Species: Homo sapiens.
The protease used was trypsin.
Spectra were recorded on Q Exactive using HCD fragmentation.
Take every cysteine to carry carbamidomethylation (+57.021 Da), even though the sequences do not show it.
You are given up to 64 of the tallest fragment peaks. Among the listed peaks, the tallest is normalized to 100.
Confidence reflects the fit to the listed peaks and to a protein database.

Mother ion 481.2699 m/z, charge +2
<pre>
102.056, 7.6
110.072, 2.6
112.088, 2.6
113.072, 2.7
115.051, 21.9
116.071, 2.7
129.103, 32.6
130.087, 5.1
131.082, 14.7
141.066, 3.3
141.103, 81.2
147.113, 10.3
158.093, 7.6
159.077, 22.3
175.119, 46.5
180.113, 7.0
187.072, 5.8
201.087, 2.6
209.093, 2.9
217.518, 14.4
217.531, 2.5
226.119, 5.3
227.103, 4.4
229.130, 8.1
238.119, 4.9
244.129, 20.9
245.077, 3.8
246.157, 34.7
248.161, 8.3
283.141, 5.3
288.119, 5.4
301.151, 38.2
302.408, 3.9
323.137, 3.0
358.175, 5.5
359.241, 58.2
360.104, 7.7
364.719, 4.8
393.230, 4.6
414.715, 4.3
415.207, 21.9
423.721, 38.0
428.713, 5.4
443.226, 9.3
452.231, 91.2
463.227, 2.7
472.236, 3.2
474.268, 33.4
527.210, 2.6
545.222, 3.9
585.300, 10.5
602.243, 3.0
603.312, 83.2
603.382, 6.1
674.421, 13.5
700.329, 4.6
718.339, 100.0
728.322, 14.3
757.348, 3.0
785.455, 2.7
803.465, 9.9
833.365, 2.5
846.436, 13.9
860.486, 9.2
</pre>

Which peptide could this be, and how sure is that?
TGEAK(gg)LTK, 99%

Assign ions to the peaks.
immonium E (102.056), y1-H2O (129.103), y1-NH3 (130.087), a2 (131.082), b2-H2O (141.066), y1 (147.113), b2 (159.077), y2 (248.161), b3 (288.119), b5++ (301.151), y6-H2O++ (393.230), y4 (603.382), y5 (674.421), y6-H2O (785.455), y6 (803.465), y7 (860.486)

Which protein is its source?
Ganglioside-induced differentiation-associated protein 2 (GDAP2, Q9NXN4), residues 109 to 116.